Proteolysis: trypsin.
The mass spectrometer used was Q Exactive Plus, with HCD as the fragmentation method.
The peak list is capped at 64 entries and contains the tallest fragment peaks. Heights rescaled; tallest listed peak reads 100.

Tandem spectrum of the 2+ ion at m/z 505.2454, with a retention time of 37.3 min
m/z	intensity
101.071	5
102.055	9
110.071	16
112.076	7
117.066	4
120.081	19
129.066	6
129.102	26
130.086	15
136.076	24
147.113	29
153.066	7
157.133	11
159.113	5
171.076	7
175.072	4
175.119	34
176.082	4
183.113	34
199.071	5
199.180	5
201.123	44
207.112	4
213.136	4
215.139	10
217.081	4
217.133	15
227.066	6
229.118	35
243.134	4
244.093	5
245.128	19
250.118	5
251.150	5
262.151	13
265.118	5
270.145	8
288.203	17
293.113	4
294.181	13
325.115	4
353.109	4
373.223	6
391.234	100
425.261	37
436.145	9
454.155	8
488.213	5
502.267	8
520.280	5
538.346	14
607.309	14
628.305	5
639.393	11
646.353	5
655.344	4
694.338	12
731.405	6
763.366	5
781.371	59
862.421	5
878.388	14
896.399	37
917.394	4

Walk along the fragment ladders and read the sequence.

The neutral mass is 1008.476 Da for the 2+ precursor at m/z 505.2454.

y series, C-terminal end first, starting from the mass of water plus a proton (19.018):
y1 147.113: +128.095 = K
y2 294.181: +147.068 = F
y3 391.234: +97.053 = P
y4 520.280: +129.046 = E
y5 607.309: +87.029 = S
y6 694.338: +87.029 = S
y7 781.371: +87.033 = S
y8 896.399: +115.028 = D
Going from the last y ion to the whole peptide (MH+): 113.08 = L/I

The peptide matched here is LDSSSEPFK; its mass is calculated as 1008.476 Da. Telling L from I takes more than these masses.

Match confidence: 0.99
Assigned peaks:
147.11	y1
294.18	y2
391.23	y3
520.28	y4
607.31	y5
694.34	y6
781.37	y7
896.40	y8
229.12	b2
129.10	y1-H2O
130.09	y1-NH3
373.22	y3-H2O
502.27	y4-H2O
763.37	y7-H2O
878.39	y8-H2O
201.12	a2
175.07	internal SS
199.07	internal SE-H2O
217.08	internal SE
217.13	internal PF-CO
245.13	internal PF
102.06	immonium E
120.08	immonium F